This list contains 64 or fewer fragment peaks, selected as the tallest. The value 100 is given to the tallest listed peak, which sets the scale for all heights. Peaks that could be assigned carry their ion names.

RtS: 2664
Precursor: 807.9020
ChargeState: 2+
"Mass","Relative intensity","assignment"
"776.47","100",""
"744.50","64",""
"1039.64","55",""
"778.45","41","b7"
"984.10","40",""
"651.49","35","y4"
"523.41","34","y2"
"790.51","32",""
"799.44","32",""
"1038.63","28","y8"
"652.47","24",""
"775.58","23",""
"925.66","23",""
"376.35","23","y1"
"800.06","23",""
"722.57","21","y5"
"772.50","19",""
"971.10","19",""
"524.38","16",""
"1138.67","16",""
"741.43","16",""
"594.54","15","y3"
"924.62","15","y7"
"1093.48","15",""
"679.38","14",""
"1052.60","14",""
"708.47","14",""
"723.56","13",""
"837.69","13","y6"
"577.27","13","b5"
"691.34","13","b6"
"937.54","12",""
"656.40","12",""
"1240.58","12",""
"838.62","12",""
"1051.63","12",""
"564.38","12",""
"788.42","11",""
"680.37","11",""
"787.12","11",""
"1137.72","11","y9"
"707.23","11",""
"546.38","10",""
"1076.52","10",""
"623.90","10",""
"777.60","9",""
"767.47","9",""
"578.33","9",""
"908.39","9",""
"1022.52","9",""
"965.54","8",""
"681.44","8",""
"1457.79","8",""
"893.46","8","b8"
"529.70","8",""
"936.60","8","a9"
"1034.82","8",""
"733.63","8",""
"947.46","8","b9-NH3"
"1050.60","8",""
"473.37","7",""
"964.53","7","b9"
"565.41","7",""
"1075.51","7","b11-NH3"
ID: YANEVNSDAGAFK[TMT6plex]
Assignment confidence: near certain, 99%
Precursor mass error: +0.4 ppm | Explained intensity: 26% | Protein: Signal recognition particle subunit SRP68 (SRP68, Q9UHB9) | Measured neutral mass: 1613.789 Da | Residues whose order the peaks leave open: Y1-E4

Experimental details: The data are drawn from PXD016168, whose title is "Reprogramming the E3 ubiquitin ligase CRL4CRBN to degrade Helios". The sample comes from Homo sapiens. Conditions of this sample: run type: fraction series; strain: Jurkat; material: cells; health: T-cell acute lymphoblastic leukemia cell line; time: 4 hours; tmt channels: vehicle (DMSO) x3, ALV1 1 µM, ALV2 1 µM; fraction: 18. Proteins were digested with trypsin. Precursors were fragmented using CID; instrument: Orbitrap Fusion Lumos. MS2 resolution: low (0.5 m/z tolerance).